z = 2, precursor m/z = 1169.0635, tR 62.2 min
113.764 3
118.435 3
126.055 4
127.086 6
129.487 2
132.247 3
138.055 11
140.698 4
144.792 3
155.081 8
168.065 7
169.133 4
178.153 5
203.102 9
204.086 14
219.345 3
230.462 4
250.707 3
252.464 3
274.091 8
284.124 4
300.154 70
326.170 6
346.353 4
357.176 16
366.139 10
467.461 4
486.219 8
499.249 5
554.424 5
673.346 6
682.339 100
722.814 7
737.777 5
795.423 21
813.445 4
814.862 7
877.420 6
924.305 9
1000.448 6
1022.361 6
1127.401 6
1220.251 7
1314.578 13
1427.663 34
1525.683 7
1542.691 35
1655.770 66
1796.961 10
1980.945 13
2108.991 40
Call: LDPGESKSYSYSEVLPVEGPPS, 0.90
Share of listed intensity explained: 65%
Backbone bonds with an ion: 9 of 21
Protein match: RAB6A-GEF complex partner protein 2 (RGP1, Q2T9P3)
Location: 105-126
Precursor neutral mass: 2336.112 Da
Residues whose order the peaks leave open: L1-D2, G4-S12, E13-V14, P16-V17, P21-S22
Annotation:
113.764 3 unknown
118.435 3 unknown
126.055 4 unknown
127.086 6 int. PG-CO
129.487 2 unknown
132.247 3 unknown
138.055 11 unknown
140.698 4 unknown
144.792 3 unknown
155.081 8 int. PG
168.065 7 unknown
169.133 4 unknown
178.153 5 unknown
203.102 9 y2
204.086 14 unknown
219.345 3 unknown
230.462 4 unknown
250.707 3 unknown
252.464 3 unknown
274.091 8 unknown
284.124 4 int. PGE
300.154 70 y3
326.170 6 b3
346.353 4 unknown
357.176 16 y4
366.139 10 unknown
467.461 4 unknown
486.219 8 y5
499.249 5 int. PGESK
554.424 5 unknown
673.346 6 unknown
682.339 100 y7
722.814 7 unknown
737.777 5 unknown
795.423 21 y8
813.445 4 unknown
814.862 7 unknown
877.420 6 unknown
924.305 9 unknown
1000.448 6 unknown
1022.361 6 unknown
1127.401 6 unknown
1220.251 7 unknown
1314.578 13 b12
1427.663 34 unknown
1525.683 7 unknown
1542.691 35 b14
1655.770 66 b15
1796.961 10 unknown
1980.945 13 b18
2108.991 40 y20

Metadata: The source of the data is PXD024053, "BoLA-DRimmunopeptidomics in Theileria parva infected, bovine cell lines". Organism: Bos taurus. Cell lysis, BoLA-I depletion then BoLA-DR immunoaffinity capture (ILA-21), acid elution, RP-HPLC fractionation with odd/even pooling; nanoLC-MS/MS on PepMap C18, HCD top20 on Orbitrap Fusion Lumos or Q Exactive HF-X. No digest: the peptides were measured without adding a protease.